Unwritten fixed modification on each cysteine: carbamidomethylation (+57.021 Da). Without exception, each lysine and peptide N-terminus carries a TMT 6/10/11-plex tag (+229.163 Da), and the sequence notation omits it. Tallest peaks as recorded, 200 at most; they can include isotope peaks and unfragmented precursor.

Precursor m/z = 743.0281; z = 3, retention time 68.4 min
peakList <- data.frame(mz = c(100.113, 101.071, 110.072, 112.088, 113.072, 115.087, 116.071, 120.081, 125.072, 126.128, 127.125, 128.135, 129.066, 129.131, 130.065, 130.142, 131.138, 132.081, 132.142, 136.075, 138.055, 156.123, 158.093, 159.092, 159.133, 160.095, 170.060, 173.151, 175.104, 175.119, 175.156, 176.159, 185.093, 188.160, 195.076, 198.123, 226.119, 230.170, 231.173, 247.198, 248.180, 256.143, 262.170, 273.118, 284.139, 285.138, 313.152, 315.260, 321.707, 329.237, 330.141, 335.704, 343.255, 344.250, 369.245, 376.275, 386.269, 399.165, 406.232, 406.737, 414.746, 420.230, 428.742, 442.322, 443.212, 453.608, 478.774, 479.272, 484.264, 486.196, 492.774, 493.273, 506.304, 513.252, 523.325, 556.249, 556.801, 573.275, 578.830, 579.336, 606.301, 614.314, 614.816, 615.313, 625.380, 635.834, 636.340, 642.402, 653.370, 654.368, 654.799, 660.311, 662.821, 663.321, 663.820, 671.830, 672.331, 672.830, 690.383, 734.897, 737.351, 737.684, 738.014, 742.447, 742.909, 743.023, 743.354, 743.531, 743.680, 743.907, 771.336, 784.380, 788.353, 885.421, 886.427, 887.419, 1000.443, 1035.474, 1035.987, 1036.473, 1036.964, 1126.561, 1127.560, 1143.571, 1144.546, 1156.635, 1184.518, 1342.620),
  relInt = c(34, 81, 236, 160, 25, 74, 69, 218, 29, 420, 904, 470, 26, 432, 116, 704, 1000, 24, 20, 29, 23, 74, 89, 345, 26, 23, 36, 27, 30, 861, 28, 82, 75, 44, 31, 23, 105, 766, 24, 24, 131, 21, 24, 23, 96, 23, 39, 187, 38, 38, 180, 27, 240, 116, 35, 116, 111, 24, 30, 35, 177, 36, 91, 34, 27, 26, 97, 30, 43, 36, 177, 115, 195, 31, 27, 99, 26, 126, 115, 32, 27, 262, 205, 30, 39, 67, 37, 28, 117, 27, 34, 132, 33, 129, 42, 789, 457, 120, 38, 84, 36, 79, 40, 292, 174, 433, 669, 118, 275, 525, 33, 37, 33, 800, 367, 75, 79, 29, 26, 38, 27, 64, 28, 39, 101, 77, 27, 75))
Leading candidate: RHFWQQDDPQSPWDR (very strong)
Chemical formula: C97[13C]4H140N29[15N]O28 | Matched intensity: 73% | Protein: Apolipoprotein A-I (APOA1, A0ABI7YH13) | Residues: 69-83 | Specificity: one end was not made by the enzyme | Residues whose order the peaks leave open: P12-D14
Fragment matches: 101.07 is imm(Q), 110.07 is imm(H), 112.09 is imm(R-NH3), 120.08 is imm(F), 126.13 is reporter ion, 127.13 is reporter ion, 128.14 is reporter ion, 129.13 is reporter ion, 130.14 is reporter ion, 131.14 is reporter ion, 132.14 is reporter ion M+1, 158.09 is y1-NH3, 159.09 is imm(W), 160.10 is imm(W) M+1, 175.12 is y1, 185.09 is int SP, 198.12 is int PQ-CO, 226.12 is int PQ, 230.17 is cleaved tag, 231.17 is cleaved tag M+1, 256.14 is int PW-CO, 262.17 is b2²⁺, 273.12 is y2-NH3, 284.14 is int PW, 313.15 is int PQS, 335.70 is b3²⁺, 386.27 is b1, 399.17 is int PWD, 420.23 is b4-NH3²⁺, 428.74 is b4²⁺, 443.21 is y7²⁺, 484.26 is b5-NH3²⁺, 486.20 is int SPWD, 492.77 is b5²⁺, 493.27 is b5²⁺ M+1, 506.30 is b2-NH3, 523.33 is b2, 556.25 is y4-NH3, 556.80 is b6²⁺, 573.28 is y4, 614.31 is b7²⁺, 614.82 is b7²⁺ M+1, 615.31 is b7²⁺ M+2, 642.40 is a3, 653.37 is b3-NH3, 654.37 is b3-NH3 M+1, 660.31 is y5, 662.82 is b8-H2O²⁺, 663.32 is b8-NH3²⁺, 663.82 is b8-NH3²⁺ M+1, 671.83 is b8²⁺, 672.33 is b8²⁺ M+1, 672.83 is b8²⁺ M+2, 737.35 is prec-NH3³⁺, 737.68 is prec-NH3³⁺ M+1, 738.01 is prec-NH3³⁺ M+2, 743.02 is prec³⁺, 743.35 is prec³⁺ M+1, 771.34 is y6-NH3, 784.38 is b10²⁺, 788.35 is y6, 885.42 is y7, 886.43 is y7 M+1, 1000.44 is y8

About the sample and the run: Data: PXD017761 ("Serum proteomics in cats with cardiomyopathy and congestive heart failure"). Organism of origin: Felis catus. Proteins were subjected to digestion with trypsin. Spectra were acquired on Q Exactive.